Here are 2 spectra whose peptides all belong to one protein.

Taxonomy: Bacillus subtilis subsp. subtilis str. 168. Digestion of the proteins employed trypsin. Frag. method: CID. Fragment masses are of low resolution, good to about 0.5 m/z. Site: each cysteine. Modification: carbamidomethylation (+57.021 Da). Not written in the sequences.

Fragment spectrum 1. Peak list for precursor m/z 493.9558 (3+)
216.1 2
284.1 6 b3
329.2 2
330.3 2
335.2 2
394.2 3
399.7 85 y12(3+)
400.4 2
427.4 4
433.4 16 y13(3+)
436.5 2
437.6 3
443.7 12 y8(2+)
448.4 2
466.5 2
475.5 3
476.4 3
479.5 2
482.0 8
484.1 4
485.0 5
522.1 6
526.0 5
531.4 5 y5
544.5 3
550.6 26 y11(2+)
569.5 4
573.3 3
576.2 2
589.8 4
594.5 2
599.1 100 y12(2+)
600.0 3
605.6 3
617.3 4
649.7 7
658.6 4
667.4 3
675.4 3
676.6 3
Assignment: (-17.03)-QATPGGVVKKGEVVK
Match confidence: 99%
Lower-ranked matches: none

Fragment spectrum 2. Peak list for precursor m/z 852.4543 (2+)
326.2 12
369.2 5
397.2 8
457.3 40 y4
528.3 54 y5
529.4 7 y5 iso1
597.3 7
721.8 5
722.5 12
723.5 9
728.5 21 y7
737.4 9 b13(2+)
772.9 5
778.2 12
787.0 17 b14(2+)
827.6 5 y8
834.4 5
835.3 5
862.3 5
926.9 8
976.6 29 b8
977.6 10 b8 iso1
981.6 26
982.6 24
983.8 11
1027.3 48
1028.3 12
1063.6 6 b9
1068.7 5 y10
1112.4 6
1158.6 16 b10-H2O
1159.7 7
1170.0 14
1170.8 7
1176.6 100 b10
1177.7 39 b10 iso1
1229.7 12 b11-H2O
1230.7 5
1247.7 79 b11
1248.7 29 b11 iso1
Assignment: ENNFMKIVSLAPEVI
Match confidence: 99%
Lower-ranked matches: none

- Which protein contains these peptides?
  Large ribosomal subunit protein uL14 (rplN, P12875).

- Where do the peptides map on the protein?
  QATPGGVVKKGEVVK (45-59), ENNFMKIVSLAPEVI (108-122).

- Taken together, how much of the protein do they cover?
  The covered part amounts to 30 of 122 residues (25%).